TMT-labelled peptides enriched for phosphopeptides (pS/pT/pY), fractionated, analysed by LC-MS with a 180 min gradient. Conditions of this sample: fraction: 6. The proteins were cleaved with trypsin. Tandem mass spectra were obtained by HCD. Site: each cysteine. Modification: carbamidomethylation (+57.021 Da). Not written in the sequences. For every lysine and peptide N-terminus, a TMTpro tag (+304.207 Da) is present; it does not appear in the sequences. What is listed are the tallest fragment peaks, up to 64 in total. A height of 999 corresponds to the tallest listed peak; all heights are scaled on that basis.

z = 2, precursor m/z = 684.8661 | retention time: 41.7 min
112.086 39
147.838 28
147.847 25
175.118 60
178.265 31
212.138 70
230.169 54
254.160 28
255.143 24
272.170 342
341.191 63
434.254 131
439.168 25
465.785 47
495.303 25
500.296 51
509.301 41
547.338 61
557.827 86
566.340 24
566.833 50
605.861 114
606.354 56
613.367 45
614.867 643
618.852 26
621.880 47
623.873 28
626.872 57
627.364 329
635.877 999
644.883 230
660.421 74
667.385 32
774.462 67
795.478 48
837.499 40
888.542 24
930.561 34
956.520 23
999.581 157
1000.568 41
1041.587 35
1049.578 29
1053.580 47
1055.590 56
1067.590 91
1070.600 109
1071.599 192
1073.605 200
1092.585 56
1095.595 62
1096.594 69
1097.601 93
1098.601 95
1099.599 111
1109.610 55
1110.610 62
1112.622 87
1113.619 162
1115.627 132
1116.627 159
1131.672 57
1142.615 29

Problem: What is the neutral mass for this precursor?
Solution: 1367.718 Da [(m/z − 1.00728) × 2].

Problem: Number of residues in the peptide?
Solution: 8 amino acid residues.

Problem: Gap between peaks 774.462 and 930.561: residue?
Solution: The distance between the peaks is 156.099, which fits the residue mass of arginine (R), 156.101.

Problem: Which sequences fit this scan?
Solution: EILNRS(+79.97)PR
Certainty: very strong, 99%

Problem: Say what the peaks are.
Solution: 175.12 y1, 272.17 y2, 439.17 y3, 434.25 b1, 547.34 b2, 660.42 b3, 774.46 b4, 930.56 b5, 465.79 b5^2, 254.16 y2-H2O, 255.14 y2-NH3, 341.19 y3-H3PO4, 837.50 y7-H3PO4, 999.58 b6-H3PO4, 500.30 b6-H3PO4^2, 635.88 precursor-H3PO4^2, 112.09 immonium R-NH3

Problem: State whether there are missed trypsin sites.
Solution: The enzyme failed to cut after R5, giving a count of 1.

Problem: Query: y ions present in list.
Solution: y1, y2 and y3.

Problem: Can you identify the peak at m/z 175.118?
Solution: The signal at m/z 175.118 corresponds to y1, namely the last residue (R), charge 1+.

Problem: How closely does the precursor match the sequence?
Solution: The theoretical value, m/z 684.8696, yields a relative error of -5.2 ppm.